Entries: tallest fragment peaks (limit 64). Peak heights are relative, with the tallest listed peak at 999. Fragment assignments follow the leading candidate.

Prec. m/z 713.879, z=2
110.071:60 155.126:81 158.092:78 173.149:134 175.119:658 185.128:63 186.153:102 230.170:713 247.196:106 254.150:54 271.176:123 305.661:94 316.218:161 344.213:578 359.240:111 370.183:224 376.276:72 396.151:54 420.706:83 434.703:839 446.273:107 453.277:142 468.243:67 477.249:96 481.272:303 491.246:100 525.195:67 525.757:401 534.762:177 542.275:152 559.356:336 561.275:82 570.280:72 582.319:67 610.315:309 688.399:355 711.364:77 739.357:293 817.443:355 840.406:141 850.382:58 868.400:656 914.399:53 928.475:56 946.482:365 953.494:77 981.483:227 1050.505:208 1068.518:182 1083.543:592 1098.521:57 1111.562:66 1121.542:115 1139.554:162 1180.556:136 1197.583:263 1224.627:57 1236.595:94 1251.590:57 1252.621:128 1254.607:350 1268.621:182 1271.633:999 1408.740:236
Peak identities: [(175.119, "y1"), (359.240, "y3"), (446.273, "y4"), (559.356, "y5"), (688.399, "y6"), (817.443, "y7"), (946.482, "y8"), (1083.543, "y9"), (542.275, "y9²⁺"), (344.213, "b1"), (481.272, "b2"), (610.315, "b3"), (739.357, "b4"), (868.400, "b5"), (434.703, "b5²⁺"), (981.483, "b6"), (491.246, "b6²⁺"), (1068.518, "b7"), (534.762, "b7²⁺"), (1139.554, "b8"), (570.280, "b8²⁺"), (158.092, "y1-NH3"), (271.176, "y2-NH3"), (928.475, "y8-H2O"), (850.382, "b5-H2O"), (1050.505, "b7-H2O"), (525.757, "b7-H2O²⁺"), (1121.542, "b8-H2O"), (561.275, "b8-H2O²⁺"), (316.218, "a1"), (453.277, "a2"), (582.319, "a3"), (711.364, "a4"), (840.406, "a5"), (953.494, "a6"), (1111.562, "a8"), (185.128, "internal AL"), (396.151, "internal HEE"), (525.195, "internal HEEE"), (110.071, "imm H"), (230.170, "tag ion")]
Best match: (+229.16)-NHEEEISALR
Reliability: 99%
Lower-ranked matches: nothing close
Modifications: a TMT 6/10/11-plex tag on the N-terminus
Intensity explained: 72%
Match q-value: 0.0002
Species: Canis lupus
Residues whose order the peaks leave open: none

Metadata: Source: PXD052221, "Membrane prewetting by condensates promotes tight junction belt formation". Species: Canis lupus familiaris. The sample: strain: MDCK-II. Proteolysis: trypsin. The experiment used Orbitrap Fusion Lumos as its mass spectrometer.